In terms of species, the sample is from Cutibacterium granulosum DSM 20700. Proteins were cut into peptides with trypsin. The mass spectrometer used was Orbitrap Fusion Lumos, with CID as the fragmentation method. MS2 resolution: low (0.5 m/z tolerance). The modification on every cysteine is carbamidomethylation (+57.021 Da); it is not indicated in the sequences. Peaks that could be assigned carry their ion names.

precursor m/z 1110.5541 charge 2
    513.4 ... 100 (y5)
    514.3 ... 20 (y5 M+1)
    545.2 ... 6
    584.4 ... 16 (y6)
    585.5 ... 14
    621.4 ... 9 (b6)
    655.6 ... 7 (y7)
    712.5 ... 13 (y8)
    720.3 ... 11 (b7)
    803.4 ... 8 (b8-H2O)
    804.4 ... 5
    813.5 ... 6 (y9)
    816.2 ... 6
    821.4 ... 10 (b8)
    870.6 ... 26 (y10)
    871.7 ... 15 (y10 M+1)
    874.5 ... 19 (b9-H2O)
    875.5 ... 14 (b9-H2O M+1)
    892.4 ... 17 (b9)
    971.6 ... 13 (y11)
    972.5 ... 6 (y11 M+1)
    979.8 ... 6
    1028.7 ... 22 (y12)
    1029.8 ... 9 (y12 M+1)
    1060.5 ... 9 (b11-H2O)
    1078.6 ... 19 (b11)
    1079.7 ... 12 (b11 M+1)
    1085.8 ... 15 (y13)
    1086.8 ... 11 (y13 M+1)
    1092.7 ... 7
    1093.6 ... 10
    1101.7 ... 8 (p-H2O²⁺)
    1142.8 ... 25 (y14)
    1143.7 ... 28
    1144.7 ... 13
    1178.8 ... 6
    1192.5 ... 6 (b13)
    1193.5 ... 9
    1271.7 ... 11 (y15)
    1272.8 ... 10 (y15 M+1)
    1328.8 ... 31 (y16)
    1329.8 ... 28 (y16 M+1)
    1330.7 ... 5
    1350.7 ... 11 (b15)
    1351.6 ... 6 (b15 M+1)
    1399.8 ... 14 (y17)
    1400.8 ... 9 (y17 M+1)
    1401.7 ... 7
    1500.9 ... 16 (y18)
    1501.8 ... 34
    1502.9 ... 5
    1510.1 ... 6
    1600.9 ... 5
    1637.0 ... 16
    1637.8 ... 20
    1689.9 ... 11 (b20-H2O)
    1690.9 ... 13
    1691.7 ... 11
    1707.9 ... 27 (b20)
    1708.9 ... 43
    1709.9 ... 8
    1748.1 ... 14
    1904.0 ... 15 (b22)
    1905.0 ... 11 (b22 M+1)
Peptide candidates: {"GADMVFVTAGEGGGTGTGAAPVVAK": 0.99}
Formula: C95H154N26O33S; Calculated monoisotopic mass: 2219.0892 Da; Explained intensity: 68%; Backbone bonds with an ion: 16 of 24; Protein's organism: Cutibacterium granulosum; Measured neutral mass: 2219.094 Da